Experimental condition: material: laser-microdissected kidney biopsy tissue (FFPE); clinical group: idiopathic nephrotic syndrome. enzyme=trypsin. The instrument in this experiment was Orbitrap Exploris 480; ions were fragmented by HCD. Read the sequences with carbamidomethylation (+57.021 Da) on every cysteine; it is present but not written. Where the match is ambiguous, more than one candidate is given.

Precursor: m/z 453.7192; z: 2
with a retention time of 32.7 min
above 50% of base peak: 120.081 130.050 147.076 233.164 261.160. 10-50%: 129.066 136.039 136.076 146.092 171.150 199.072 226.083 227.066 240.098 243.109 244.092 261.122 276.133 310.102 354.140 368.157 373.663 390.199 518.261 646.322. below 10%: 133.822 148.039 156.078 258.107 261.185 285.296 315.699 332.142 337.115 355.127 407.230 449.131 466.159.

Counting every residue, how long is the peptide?
Its length is 7 residues.

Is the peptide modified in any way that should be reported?
Modifications to report: none.

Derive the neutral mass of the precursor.
905.424 Da, i.e. (m/z − 1.00728) × 2.

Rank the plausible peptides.
FLEQQNQ (0.98)

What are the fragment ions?
- y1, 147.076
- y2, 261.122
- b2, 261.160
- b3, 390.199
- b4, 518.261
- b5, 646.322
- y1-18, 129.066
- y1-17, 130.050
- y2-18, 243.109
- y2-17, 244.092
- a2, 233.164
- internal EQ-18, 240.098
- internal EQ, 258.107
- imm. F, 120.081

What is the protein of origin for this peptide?
Keratin, type II cytoskeletal 73 (KRT73, Q86Y46), residues 152 to 158 (other genes whose proteins hold it: 6).